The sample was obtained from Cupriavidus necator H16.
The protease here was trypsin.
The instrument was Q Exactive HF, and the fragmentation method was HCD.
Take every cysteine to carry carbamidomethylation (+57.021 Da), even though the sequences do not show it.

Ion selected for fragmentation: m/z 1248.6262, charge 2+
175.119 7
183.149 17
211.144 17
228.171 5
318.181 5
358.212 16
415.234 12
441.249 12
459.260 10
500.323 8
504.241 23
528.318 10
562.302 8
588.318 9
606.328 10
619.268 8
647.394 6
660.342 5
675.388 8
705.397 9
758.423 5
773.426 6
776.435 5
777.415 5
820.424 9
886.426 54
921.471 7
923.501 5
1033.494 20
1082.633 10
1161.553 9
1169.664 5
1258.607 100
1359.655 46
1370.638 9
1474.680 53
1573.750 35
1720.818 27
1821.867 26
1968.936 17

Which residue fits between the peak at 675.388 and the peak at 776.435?
Subtraction gives 101.047, which matches the residue mass of threonine (T) (101.048).

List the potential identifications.
FGLPIFTFVDTPGAFPGIDAEER (0.99)

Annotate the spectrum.
y1	175.12
y4	504.24
y5	619.27
y8	886.43
y9	1033.49
y11	1161.55
y12	1258.61
y13	1359.66
y14	1474.68
y15	1573.75
y16	1720.82
y17	1821.87
y18	1968.94
b3	318.18
b4	415.23
b5	528.32
b6	675.39
b7	776.44
b8	923.50
b7-H2O	758.42
a5	500.32
a6	647.39
int LP-CO	183.15
int LP	211.14
int PIF	358.21
int PIFT	459.26
int PIFTF	606.33
int PIFTFV	705.40

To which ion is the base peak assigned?
The peak at m/z 1258.607 is assigned to y12, which represents the last 12 residues (PGAFPGIDAEER), charge 1+.

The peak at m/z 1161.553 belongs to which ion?
m/z 1161.553: y11, the last 11 residues (GAFPGIDAEER), charge 1+.

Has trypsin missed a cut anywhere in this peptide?
Zero.

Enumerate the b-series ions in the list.
b3, b4, b5, b6, b7 and b8.